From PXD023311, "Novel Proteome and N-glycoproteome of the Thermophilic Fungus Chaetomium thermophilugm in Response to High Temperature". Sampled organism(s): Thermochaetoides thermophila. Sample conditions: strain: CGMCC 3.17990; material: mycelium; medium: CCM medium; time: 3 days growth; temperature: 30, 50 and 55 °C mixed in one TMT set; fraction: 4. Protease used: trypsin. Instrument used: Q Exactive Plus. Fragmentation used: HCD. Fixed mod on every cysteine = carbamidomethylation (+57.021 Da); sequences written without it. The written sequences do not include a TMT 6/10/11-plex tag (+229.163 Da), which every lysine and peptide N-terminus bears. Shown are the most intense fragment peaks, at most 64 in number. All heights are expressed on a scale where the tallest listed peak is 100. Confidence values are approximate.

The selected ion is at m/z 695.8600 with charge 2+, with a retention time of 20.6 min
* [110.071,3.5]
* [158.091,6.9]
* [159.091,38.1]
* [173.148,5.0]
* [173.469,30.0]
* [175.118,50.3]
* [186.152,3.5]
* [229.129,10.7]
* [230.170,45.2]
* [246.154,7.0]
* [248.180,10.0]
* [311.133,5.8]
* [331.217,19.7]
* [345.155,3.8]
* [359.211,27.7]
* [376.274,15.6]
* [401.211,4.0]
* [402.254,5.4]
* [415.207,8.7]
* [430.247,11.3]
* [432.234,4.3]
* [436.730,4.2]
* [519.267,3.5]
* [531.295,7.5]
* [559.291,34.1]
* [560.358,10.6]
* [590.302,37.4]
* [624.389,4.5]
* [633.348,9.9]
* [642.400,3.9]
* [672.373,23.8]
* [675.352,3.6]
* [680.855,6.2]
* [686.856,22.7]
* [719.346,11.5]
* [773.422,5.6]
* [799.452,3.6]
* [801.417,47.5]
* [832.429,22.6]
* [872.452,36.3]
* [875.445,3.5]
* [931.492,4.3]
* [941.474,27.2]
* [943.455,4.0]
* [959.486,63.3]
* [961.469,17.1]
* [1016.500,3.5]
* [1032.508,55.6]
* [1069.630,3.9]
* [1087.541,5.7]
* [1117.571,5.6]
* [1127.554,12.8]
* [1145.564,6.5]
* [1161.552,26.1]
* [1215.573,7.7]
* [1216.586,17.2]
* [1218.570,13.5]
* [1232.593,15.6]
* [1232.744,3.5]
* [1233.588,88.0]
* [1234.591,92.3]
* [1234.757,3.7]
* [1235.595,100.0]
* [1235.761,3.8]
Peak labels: y1 175.118 | y2 246.154 | y3 432.234 | y4 519.267 | y5 590.302 | y6 719.346 | y7 832.429 | y8 961.469 | y9 1032.508 | b1 359.211 | b2 430.247 | b3 559.291 | b4 672.373 | b5 801.417 | b6 872.452 | b7 959.486 | b8 1145.564 | y1-NH3 158.091 | y2-NH3 229.129 | y3-NH3 415.207 | y8-H2O 943.455 | b7-H2O 941.474 | b8-H2O 1127.554 | a1 331.217 | a2 402.254 | a3 531.295 | a5 773.422 | a7 931.492 | a8 1117.571 | parent-H2O 2+ 686.856 | internal-ASW 345.155 | immonium W 159.091 | tag ion 230.170
Best hit: EAEIEASWAR (secure)
Mods: only the fixed ones
Elemental formula: C58[13C]4H96N15[15N]O20
Precursor error: -2.6 ppm
Matched intensity: 57%
Bond coverage: 9 of 9
Residues whose order the peaks leave open: none